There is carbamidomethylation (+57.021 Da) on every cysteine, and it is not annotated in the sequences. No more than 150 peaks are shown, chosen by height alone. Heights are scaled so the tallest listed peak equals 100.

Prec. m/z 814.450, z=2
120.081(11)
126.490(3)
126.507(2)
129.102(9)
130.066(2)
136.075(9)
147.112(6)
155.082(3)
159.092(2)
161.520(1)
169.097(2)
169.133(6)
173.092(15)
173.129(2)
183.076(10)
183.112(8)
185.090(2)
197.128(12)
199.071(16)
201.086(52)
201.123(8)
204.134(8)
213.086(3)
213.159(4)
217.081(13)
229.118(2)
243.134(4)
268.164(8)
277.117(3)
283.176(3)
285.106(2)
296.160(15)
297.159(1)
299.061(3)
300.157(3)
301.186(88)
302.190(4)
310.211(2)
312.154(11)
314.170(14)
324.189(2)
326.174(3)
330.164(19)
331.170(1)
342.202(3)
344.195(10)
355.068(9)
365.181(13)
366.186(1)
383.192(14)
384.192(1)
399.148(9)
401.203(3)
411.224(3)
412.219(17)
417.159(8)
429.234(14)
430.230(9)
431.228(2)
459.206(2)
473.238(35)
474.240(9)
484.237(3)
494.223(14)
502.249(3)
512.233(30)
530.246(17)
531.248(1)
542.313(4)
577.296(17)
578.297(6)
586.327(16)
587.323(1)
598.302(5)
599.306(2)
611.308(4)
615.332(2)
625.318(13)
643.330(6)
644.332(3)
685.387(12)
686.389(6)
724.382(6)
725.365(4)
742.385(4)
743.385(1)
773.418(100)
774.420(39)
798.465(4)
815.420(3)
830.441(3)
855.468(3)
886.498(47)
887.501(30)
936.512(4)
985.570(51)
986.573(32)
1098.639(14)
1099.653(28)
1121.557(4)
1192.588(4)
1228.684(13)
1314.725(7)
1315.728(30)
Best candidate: EALSEIVLPVFEPGK [0.99]
Modified residues: none
Formula: C76H122N16O23
Monoisotopic mass: 1626.8869 Da
Explained intensity: 76%
Backbone bonds with an ion: 12 of 14
Protein: Presequence protease, mitochondrial (SMACR_03974, A0A8S9A2H5)
Taxon: Sordaria macrospora
Observed mass: 1626.885 Da
Peak assignments:
773.418 → y7
301.186 → y3
201.086 → b2
985.570 → y9
886.498 → y8
774.420 → y7 13C
473.238 → PVFE internal
986.573 → y9 13C
887.501 → y8 13C
512.233 → b5-H2O
330.164 → LSE internal
412.219 → y4-H2O
530.246 → b5
577.296 → y5
199.071 → SE-H2O internal
173.092 → a2
296.160 → b3-H2O
383.192 → b4-H2O
314.170 → b3
429.234 → SEIV internal
217.081 → SE internal
625.318 → b6-H2O
197.128 → PV internal
312.154 → LSE-H2O internal
120.081 → F immonium
344.195 → PVF internal
183.076 → b2-H2O
474.240 → PVFE internal 13C
430.230 → y4
129.102 → y1-H2O
204.134 → y2
183.112 → LS-H2O internal
201.123 → LS internal
1314.725 → y12
643.330 → b6
147.112 → y1
724.382 → b7-H2O
169.133 → PV-CO internal
578.297 → y5 13C
243.134 → EI internal
302.190 → y3 13C
213.159 → IV internal
342.202 → EIV internal
401.203 → b4
155.082 → PG internal
502.249 → a5
277.117 → FE internal
644.332 → b6 13C
283.176 → y3-H2O
615.332 → a6
173.129 → LS-CO internal
310.211 → VLP internal
324.189 → EIV-H2O internal
384.192 → b4-H2O 13C
331.170 → LSE internal 13C
531.248 → b5 13C

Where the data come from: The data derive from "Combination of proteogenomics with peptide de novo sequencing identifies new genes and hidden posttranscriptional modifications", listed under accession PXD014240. The sample was obtained from Sordaria macrospora. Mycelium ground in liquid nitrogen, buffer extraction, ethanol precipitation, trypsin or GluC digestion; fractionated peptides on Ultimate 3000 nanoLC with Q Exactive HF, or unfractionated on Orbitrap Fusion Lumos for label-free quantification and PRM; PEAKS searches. Experimental condition: strain: R19027 (wild type); genotype: wild type; genome: PRJNA391581; material: mycelium; time: 7 days; medium: BMM liquid medium; method: trypsin digestion, pH 8. Digest: trypsin.